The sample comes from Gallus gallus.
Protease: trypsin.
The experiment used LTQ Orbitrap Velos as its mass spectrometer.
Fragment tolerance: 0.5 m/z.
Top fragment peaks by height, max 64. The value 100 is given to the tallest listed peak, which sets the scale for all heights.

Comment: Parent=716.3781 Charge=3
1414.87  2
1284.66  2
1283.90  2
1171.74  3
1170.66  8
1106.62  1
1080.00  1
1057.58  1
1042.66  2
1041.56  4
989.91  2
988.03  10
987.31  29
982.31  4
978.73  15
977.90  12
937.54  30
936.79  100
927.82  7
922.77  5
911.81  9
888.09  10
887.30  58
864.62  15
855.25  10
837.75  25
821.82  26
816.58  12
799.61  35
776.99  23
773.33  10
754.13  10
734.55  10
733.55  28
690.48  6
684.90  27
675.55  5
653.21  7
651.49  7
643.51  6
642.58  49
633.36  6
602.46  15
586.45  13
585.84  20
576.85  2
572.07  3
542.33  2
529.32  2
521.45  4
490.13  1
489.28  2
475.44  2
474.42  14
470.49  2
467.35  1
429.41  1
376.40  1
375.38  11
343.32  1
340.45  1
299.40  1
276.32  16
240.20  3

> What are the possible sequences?
ALGTAAKEDALELMMQVVTR (prob. 0.99)

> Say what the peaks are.
936.79,b18^2
887.30,b17^2
642.58,b13^2
987.31,b19^2
733.55,y6
837.75,b16^2
585.84,b12^2
276.32,y2
602.46,y5
864.62,y7
474.42,y4
375.38,y3
734.55,y6 iso1
773.33,b15^2
1170.66,b12
927.82,b18-H2O^2
982.31,y18^2
521.45,b11^2
1041.56,b11
1171.74,b12 iso1
1283.90,b13
1042.66,b11 iso1
576.85,b12-H2O^2
475.44,y4 iso1
1414.87,b14
376.40,y3 iso1
343.32,b4

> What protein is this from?
Condensin complex subunit 1 (NCAPD2, A0A8V0ZNH5), residues 72 to 91; it is shared, with other genes numbering 1.

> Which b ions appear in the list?
b4, b11, b12, b13, b14, b15, b16, b17, b18 and b19.